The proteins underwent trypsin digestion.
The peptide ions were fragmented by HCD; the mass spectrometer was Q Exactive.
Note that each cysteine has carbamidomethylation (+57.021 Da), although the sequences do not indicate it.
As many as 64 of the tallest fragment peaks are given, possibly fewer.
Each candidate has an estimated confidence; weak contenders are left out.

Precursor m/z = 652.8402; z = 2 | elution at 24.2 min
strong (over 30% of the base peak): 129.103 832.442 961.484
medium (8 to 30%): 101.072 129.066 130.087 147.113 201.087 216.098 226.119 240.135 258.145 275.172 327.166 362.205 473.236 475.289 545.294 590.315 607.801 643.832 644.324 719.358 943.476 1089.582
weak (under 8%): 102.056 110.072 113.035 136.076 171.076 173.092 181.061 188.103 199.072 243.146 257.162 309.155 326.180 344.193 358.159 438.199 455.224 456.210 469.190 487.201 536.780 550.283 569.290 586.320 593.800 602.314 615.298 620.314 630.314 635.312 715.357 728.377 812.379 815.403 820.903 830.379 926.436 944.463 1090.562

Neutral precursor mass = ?
1303.666 Da = 2 × (m/z − 1.00728).

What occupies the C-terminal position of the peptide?
Lysine, K.

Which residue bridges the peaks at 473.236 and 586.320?
The spacing of 113.084 matches leucine or isoleucine (L/I), whose residue mass is 113.084.

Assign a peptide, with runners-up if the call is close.
1) TNKELEDLSQK - secure

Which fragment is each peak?
147.11 -> y1+; 275.17 -> y2+; 362.21 -> y3+; 475.29 -> y4+; 590.32 -> y5+; 719.36 -> y6+; 832.44 -> y7+; 961.48 -> y8+; 1089.58 -> y9+; 545.29 -> y9++; 602.31 -> y10++; 216.10 -> b2+; 344.19 -> b3+; 473.24 -> b4+; 586.32 -> b5+; 715.36 -> b6+; 943.48 -> b8+; 129.10 -> y1-H2O+; 130.09 -> y1-NH3+; 257.16 -> y2-H2O+; 258.15 -> y2-NH3+; 944.46 -> y8-NH3+; 536.78 -> y9-NH3++; 593.80 -> y10-NH3++; 199.07 -> b2-NH3+; 326.18 -> b3-H2O+; 327.17 -> b3-NH3+; 455.22 -> b4-H2O+; 456.21 -> b4-NH3+; 569.29 -> b5-NH3+; 812.38 -> b7-H2O+; 188.10 -> a2+; 643.83 -> prec-H2O++; 644.32 -> prec-NH3++; 243.15 -> internal-NK; 358.16 -> internal-LED; 487.20 -> internal-ELED; 101.07 -> Imm-Q; 102.06 -> Imm-E

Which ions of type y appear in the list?
y1, y2, y3, y4, y5, y6, y7, y8, y9 and y10.

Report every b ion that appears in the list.
b2, b3, b4, b5, b6 and b8.